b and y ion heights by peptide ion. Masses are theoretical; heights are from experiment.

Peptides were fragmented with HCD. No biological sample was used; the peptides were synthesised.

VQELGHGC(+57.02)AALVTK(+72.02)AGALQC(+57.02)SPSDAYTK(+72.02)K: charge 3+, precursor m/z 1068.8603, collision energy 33
[147.113, 16] [y1+]
[228.134, 12] [b2+]
[347.229, 49] [y2+]
[357.177, 16] [b3+]
[448.277, 72] [y3+]
[611.340, 23] [y4+]
[664.341, 17] [b6+]
[682.377, 44] [y5+]
[721.363, 13] [b7+]
[797.404, 12] [y6+]
[981.489, 100] [y8+]
[1068.521, 66] [y9+]
[1664.842, 10] [b16+]

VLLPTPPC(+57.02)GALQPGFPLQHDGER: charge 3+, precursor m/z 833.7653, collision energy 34
[175.119, 100] [y1+]
[213.160, 86] [b2+]
[304.162, 15] [y2+]
[361.183, 30] [y3+]
[476.236, 29] [y8++]
[741.327, 24] [y6+]
[854.411, 41] [y7+]
[951.464, 42] [y8+]
[988.476, 81] [y18++]
[1039.000, 20] [y19++]
[1098.567, 40] [b21++]
[1252.607, 78] [y11+]

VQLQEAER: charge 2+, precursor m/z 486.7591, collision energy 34
[175.119, 23] [y1+]
[228.134, 32] [b2+]
[304.162, 9] [y2+]
[316.654, 1] [y5++]
[341.218, 3] [b3+]
[375.199, 14] [y3+]
[504.241, 18] [y4+]
[632.300, 31] [y5+]
[745.384, 100] [y6+]
[873.442, 10] [y7+]